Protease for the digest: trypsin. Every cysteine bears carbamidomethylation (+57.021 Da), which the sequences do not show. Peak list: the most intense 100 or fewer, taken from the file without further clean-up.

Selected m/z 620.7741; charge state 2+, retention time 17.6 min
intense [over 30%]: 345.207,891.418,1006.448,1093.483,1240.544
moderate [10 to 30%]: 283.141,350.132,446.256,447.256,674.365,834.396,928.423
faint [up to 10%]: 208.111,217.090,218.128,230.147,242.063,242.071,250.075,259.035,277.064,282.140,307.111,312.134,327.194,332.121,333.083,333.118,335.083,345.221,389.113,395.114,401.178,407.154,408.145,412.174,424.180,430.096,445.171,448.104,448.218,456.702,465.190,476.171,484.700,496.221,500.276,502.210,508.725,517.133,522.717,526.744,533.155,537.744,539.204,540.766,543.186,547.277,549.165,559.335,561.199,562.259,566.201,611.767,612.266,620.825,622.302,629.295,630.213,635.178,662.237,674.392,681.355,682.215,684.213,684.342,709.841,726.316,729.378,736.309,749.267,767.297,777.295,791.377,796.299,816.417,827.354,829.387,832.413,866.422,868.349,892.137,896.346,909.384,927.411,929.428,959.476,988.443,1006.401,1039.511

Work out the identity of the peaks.
y3 345.207; y4 446.256; y5 559.335; y6 674.365; y7 834.396; y8 891.418; y9 1006.448; y10 1093.483; b3 350.132; b4 407.154; b6 682.215; b8 896.346; y2-H2O 230.147; y9-H2O 988.443; b3-H2O 332.121; b5-H2O 549.165; b7-H2O 777.295; a8 868.349; prec-H2O^2 611.767; prec 1240.544; DGC internal 333.083; y4 13C 447.256; prec-H2O^2 13C 612.266

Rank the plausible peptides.
FSDGCDLTPTK, 0.99

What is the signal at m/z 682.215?
You are looking at b6 at m/z 682.215, which corresponds to the first 6 residues (FSDGCD), charge 1+.